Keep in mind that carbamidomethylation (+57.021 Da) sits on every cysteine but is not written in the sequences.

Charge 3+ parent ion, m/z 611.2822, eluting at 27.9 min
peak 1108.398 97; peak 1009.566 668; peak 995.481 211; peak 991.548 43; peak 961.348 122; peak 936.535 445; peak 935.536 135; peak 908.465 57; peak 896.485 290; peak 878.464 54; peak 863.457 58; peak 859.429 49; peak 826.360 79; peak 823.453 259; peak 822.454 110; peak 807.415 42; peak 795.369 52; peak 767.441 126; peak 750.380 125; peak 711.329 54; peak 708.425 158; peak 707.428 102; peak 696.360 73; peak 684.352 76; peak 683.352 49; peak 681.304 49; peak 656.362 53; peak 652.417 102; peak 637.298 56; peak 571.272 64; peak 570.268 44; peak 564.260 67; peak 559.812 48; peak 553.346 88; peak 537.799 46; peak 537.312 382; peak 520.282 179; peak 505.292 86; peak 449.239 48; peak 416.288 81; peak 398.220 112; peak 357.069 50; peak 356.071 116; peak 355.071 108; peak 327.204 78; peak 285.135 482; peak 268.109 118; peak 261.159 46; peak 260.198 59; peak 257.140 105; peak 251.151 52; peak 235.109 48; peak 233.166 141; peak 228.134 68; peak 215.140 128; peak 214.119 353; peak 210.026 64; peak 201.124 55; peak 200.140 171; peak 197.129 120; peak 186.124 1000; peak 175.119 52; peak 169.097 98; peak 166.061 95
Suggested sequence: EIDLKDYEDFDNSTK (0.90)
Mods: none
Chemical formula: C79H118N18O32
Error: +4.8 ppm
Share of listed intensity explained: 6%
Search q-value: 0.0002
Neutral mass: 1830.825 Da
Order taken from the database: E1-L4, K5-E8, N12-K15
Ions assigned: y4 at 449.239, y5 at 564.260, y6 at 711.329, y7 at 826.360, y11 2+ at 681.304, b6-H2O at 696.360, b7-H2O at 859.429, a2 at 215.140
Probable second peptide in the scan: NVLEDVHGVLK (2+, m/z 611.85): b2 at 214.119, y2 at 260.198, b3 at 327.204, y4 at 416.288, y5 at 553.346, b5 at 571.272, y6 at 652.417, y7 at 767.441, y8 at 896.485, y9 at 1009.566

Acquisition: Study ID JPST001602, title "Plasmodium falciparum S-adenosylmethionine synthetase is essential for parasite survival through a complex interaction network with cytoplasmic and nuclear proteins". Sample details: organism: Plasmodium falciparum; strain: NF54; extract: streptavidin pull-down of biotinylated proteins; method: nanoLC-MS/MS Orbitrap Exploris 480 DDA positive mode. The protease used was trypsin. The data were collected using HCD fragmentation.